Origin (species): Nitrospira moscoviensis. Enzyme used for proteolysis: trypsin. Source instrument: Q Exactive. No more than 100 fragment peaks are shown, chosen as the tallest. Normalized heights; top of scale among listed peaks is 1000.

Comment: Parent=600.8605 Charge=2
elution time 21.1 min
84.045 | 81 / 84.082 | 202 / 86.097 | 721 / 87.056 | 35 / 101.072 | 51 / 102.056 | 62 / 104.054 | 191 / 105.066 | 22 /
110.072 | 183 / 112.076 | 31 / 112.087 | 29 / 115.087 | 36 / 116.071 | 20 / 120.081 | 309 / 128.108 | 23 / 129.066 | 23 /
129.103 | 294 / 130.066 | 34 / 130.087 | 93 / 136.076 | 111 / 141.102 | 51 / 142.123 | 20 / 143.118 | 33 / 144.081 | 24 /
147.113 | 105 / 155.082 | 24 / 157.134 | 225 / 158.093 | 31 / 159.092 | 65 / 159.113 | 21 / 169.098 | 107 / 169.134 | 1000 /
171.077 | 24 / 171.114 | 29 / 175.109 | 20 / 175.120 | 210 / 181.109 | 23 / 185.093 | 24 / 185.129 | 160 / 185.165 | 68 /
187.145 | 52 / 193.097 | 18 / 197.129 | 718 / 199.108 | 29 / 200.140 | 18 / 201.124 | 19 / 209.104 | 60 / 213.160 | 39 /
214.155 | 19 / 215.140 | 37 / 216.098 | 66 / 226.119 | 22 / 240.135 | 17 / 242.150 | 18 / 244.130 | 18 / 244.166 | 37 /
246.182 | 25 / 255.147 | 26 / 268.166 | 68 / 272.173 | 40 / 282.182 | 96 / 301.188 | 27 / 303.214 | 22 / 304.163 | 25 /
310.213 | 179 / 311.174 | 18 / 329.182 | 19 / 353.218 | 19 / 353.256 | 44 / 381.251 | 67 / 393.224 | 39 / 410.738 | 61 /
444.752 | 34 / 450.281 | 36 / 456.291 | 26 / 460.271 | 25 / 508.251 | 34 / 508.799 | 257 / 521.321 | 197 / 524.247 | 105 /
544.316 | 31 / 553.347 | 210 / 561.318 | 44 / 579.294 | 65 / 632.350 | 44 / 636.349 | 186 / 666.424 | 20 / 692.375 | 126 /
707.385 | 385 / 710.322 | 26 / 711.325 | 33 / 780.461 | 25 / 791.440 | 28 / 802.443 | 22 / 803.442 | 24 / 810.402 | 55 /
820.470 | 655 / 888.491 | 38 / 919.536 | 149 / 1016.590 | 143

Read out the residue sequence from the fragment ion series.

Neutral precursor mass: 1199.706 Da, from m/z 600.8605 at charge 2+.

y ions in order from the C-terminus, measured from water plus a proton (19.018):
y1 147.113: +128.095 = K
y2 303.214: +156.101 = R
y3 450.281: +147.067 = F
y4 521.321: +71.040 = A
y5 636.349: +115.028 = D
y6 707.385: +71.036 = A
y7 820.470: +113.085 = L/I
y8 919.536: +99.066 = V
y9 1016.590: +97.054 = P
Subtracting the last y ion from MH+: 184.12 = a gap that could be A + L/I

b series, read from the N-terminus, starting from a proton (1.007):
b2 185.129: +184.122 = a gap that could be A + L/I
b3 282.182: +97.053 = P
b4 381.251: +99.069 = V

These steps get as far as <gap 184.122>PVLADAFRK, leaving the gaps open. Any L could be I.

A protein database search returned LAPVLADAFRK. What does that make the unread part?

184.122 Da is LA, whose residues add up to 184.121.
Peptide mass: 1199.703 Da (calculated).

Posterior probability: 99%
Fragment matches: 169.134 = internal-PV-CO | 86.097 = L/I immonium | 197.129 = internal-PV | 820.470 = y7 | 707.385 = y6 | 120.081 = F immonium | 129.103 = y1-H2O | 508.799 = y9++ | 157.134 = a2 | 84.082 = K-NH3 immonium | 521.321 = y4 | 636.349 = y5 | 310.213 = internal-PVL | 185.129 = b2 | 919.536 = y8 | 1016.590 = y9 | 169.098 = internal-AP | 147.113 = y1 | 282.182 = b3 | 130.087 = y1-NH3 | 185.165 = internal-VL-CO | 268.166 = internal-APV | 381.251 = b4 | 410.738 = y7++ | 141.102 = internal-AP-CO | 353.256 = a4 | 213.160 = internal-VL | 450.281 = y3 | 544.316 = y10++ | 112.087 = R-NH3 immonium | 460.271 = y8++ | 803.442 = y7-NH3 | 303.214 = y2